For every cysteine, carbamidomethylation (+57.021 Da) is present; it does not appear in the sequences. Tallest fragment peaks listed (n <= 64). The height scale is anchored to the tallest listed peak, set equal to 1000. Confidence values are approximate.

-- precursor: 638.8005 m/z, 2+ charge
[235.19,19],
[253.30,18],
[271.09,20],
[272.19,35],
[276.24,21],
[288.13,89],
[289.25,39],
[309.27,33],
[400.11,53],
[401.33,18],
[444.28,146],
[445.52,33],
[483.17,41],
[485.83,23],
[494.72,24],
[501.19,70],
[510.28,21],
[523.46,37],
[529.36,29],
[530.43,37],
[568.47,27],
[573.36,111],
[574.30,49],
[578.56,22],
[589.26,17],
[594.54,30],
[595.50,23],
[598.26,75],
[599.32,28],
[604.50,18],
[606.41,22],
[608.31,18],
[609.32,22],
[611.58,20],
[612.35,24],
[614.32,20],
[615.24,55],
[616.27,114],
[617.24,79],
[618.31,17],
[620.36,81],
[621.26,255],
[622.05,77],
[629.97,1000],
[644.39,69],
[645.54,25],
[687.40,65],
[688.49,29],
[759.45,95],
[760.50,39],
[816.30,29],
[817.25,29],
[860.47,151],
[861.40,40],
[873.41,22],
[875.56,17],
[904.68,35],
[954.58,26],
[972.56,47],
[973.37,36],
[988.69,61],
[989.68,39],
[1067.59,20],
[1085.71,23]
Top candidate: QCQTDAEGVIR
Chance of being right: 0.99
Calculated mass: 1275.5877 Da | Backbone bonds with an ion: 6 of 10 | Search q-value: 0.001 | Source protein: WD domain G-beta repeat/PBS lyase HEAT-like repeat protein (MXAN_0142, Q1DFZ8) | Organism: Myxococcus xanthus | Observed mass: 1275.586 Da
Peak labels:
- 288.13: y2
- 444.28: y4
- 573.36: y5
- 644.39: y6
- 759.45: y7
- 860.47: y8
- 271.09: b2-H2O
- 272.19: b2-NH3
- 400.11: b3-NH3
- 501.19: b4-NH3
- 615.24: b5-H2O
- 616.27: b5-NH3
- 816.30: b7-NH3
- 873.41: b8-NH3
- 629.97: prec-H2O(2+)
- 574.30: y5 M+1
- 645.54: y6 M+1
- 760.50: y7 M+1
- 861.40: y8 M+1

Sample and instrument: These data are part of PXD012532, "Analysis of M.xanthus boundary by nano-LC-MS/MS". The sample was prepared from Myxococcus xanthus DK 1622. Conditions of this sample: strain: DK1622; material: colony cells from interaction zone; medium: CTT agar (1.5%); pairing: wild type with wild type (non-boundary); genotype: wild type. The peptides come from proteins digested with trypsin. Instrument: LTQ Orbitrap Velos; fragmentation: CID. Fragment masses are of low resolution, good to about 0.5 m/z.